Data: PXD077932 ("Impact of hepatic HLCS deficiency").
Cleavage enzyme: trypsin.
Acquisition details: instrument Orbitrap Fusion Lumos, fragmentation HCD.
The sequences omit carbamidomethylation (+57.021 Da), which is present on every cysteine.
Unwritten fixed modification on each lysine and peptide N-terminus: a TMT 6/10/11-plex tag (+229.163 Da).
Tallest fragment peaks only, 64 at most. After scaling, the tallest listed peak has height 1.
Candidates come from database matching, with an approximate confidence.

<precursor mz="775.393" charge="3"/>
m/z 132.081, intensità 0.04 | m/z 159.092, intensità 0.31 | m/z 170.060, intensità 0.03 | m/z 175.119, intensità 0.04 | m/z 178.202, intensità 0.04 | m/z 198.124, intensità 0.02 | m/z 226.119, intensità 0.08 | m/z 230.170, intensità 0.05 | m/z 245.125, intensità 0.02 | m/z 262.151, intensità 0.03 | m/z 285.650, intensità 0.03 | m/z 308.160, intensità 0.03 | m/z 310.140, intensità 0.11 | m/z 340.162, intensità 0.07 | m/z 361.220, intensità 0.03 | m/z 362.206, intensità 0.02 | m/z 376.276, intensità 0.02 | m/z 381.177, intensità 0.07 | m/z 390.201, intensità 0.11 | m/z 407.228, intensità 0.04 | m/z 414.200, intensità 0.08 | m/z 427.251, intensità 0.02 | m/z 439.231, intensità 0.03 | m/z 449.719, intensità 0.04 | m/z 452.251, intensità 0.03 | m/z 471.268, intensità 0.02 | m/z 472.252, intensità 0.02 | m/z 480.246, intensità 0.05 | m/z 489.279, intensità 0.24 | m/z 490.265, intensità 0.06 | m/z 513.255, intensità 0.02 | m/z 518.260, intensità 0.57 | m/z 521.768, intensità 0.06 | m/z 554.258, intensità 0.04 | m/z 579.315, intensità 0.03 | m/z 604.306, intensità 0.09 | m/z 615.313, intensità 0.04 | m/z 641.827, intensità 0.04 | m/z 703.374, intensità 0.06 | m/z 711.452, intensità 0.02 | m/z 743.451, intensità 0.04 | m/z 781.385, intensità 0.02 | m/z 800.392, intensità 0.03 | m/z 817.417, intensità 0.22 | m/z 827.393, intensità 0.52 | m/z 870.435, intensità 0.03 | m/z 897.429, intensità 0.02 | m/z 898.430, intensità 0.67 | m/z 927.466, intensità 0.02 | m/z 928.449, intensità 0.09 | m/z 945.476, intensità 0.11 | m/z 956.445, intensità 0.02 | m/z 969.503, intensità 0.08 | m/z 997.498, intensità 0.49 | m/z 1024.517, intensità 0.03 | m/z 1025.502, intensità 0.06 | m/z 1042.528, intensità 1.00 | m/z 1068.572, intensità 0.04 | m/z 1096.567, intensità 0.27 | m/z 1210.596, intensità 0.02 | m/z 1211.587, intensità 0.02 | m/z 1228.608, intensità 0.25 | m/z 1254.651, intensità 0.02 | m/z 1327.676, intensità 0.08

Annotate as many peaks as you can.
1042.528: y9 | 898.430: b6 | 518.260: b2 | 827.393: b5 | 997.498: b7 | 159.092: imm(W) | 1096.567: b8 | 1228.608: y10 | 489.279: y4 | 817.417: y7 | 945.476: y8 | 390.201: b1 | 310.140: internal PPD | 604.306: y5 | 928.449: y8-NH3 | 969.503: a7 | 1327.676: y11 | 226.119: internal QP | 381.177: internal PPDA | 340.162: internal PQN | 703.374: y6 | 490.265: a2 | 521.768: y9++ | 1025.502: y9-NH3 | 480.246: internal PPDAV | 230.170: intact tag | 1068.572: a8 | 175.119: y1 | 554.258: internal PQNVD | 615.313: b3 | 1024.517: y9-H2O | 800.392: y7-NH3 | 262.151: y2 | 439.231: internal PQNV | 579.315: internal PPDAVV | 361.220: y3 | 870.435: a6 | 471.268: y4-H2O | 198.124: internal QP-CO | 1211.587: y10-NH3 | 362.206: a1 | 472.252: y4-NH3 | 927.466: y8-H2O | 1210.596: y10-H2O | 513.255: y9-NH3++ | 245.125: y2-NH3

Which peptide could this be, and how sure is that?
CQPPDAVVWPQNVDQVSR, 99%

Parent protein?
Probable D-lactate dehydrogenase, mitochondrial (Ldhd, Q7TNG8), residues 63 to 80.